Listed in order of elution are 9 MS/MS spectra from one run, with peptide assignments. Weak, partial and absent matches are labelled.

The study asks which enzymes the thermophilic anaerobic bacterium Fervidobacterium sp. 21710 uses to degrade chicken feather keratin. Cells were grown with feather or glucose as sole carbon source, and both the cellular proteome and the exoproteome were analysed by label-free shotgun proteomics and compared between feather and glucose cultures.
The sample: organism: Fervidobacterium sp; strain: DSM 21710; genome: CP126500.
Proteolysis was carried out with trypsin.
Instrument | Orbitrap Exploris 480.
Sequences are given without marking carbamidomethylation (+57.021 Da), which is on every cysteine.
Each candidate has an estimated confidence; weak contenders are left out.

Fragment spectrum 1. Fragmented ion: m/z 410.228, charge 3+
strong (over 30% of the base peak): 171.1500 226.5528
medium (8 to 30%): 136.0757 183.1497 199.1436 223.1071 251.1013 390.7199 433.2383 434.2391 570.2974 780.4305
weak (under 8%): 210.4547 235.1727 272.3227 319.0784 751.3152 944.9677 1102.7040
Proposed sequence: VVYSPLHGTGAK
Reliability: fairly high, 90%
Formula: C56H89N15O16 | Monoisotopic mass: 1227.6612 Da
Fragment assignments:
171.1500  a2
136.0757  imm(Y)
570.2974  y6
390.7199  y8++
780.4305  y8
223.1071  internal-YS-CO
434.2391  y9++
199.1436  b2
251.1013  internal-YS
433.2383  y5

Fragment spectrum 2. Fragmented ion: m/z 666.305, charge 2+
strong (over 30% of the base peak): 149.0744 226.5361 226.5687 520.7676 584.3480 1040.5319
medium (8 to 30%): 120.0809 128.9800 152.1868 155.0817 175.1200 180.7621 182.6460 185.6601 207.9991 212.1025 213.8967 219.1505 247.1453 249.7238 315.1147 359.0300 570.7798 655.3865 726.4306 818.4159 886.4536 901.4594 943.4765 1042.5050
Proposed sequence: MCPGCAAPNVVR
Reliability: high, 99%
Formula: C53H90N18O16S3 | Monoisotopic mass: 1330.5944 Da
Fragment assignments:
1040.5319  y10
584.3480  y5
520.7676  y10++
655.3865  y6
726.4306  y7
943.4765  y9
886.4536  y8
212.1025  internal-PN
155.0817  internal-PG
175.1200  y1

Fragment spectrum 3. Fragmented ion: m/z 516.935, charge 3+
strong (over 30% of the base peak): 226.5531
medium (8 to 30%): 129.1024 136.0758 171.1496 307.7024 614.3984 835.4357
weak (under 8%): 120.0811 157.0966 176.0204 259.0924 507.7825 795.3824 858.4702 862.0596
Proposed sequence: EELYGVEDPRITK
Reliability: fairly high, 90%
Formula: C68H109N17O24 | Monoisotopic mass: 1547.7831 Da
Fragment assignments:
136.0758  imm(Y)
614.3984  y5
129.1024  y1-H2O
307.7024  y5++
858.4702  y7
507.7825  y9++
259.0924  b2

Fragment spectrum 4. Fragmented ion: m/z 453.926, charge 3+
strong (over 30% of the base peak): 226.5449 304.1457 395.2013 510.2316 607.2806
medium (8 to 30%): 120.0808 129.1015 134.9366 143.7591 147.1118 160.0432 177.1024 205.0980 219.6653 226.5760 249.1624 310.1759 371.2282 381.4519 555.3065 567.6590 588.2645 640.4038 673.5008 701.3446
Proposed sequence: IKELVGIPDGYR
Reliability: fairly high, 90%
Formula: C62H102N16O18 | Monoisotopic mass: 1358.7558 Da
Fragment assignments:
304.1457  y5++
607.2806  y5
395.2013  y3
510.2316  y4
640.4038  b6
371.2282  b3

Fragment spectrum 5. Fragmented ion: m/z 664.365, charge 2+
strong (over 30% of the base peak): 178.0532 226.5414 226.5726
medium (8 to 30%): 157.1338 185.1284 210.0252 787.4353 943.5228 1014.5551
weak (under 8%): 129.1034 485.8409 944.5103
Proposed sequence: ALEAGVDAVANAVK
Reliability: fairly high, 90%
Formula: C57H98N16O20 | Monoisotopic mass: 1326.7143 Da
Fragment assignments:
157.1338  a2
943.5228  y10
787.4353  y8
185.1284  b2
1014.5551  y11
129.1034  y1-H2O

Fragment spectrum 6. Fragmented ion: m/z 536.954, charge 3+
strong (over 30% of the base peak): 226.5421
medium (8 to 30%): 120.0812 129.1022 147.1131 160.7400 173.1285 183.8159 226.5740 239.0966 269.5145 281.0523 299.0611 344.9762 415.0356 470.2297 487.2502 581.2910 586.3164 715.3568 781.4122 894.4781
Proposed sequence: KETQVEISLTDAFK
Reliability: fairly high, 90%
Formula: C71H117N17O25 | Monoisotopic mass: 1607.8407 Da
Fragment assignments:
129.1022  y1-H2O
715.3568  b6
581.2910  y5
781.4122  y7
120.0812  imm(F)
487.2502  b4
586.3164  b5
470.2297  b4-NH3
147.1131  y1
894.4781  y8

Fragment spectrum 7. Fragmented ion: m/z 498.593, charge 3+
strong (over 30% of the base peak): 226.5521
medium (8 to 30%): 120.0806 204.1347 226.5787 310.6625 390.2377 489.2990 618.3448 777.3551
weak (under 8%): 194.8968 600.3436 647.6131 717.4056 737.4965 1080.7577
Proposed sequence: KGEWFEVEVSVGK
Reliability: fairly high, 90%
Formula: C69H104N16O21 | Monoisotopic mass: 1492.7562 Da
Fragment assignments:
204.1347  y2
618.3448  y6
120.0806  imm(F)
390.2377  y4
777.3551  b6
489.2990  y5
717.4056  y7
600.3436  y6-H2O

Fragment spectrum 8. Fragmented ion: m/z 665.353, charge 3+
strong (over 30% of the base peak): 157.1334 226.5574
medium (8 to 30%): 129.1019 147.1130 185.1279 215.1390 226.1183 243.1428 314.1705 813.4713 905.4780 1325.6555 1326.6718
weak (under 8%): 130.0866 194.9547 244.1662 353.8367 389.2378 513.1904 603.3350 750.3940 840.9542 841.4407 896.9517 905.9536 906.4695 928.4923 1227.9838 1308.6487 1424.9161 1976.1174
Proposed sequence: AIEINKPNADDPIDVLEK
Reliability: fairly high, 90%
Formula: C87H144N22O31 | Monoisotopic mass: 1993.0368 Da
Fragment assignments:
157.1334  a2
185.1279  b2
129.1019  y1-H2O
1325.6555  y12
813.4713  y7
243.1428  internal-NK
147.1130  y1
314.1705  b3
389.2378  y3
840.9542  y15++
928.4923  y8
603.3350  y5
513.1904  internal-PNADD
896.9517  y16-NH3++
130.0866  y1-NH3

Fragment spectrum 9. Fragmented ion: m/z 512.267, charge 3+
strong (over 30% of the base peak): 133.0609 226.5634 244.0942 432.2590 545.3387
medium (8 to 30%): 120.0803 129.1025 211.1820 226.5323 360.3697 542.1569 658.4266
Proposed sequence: DQNEFDKIISIGR
Reliability: low, 45%
Not ruled out: DQNEFDKIISLGR, low, 45%
Leucine and isoleucine cannot be told apart here.
Fragment assignments, taking the likeliest candidate:
432.2590  y4
545.3387  y5
244.0942  b2
658.4266  y6
120.0803  imm(F)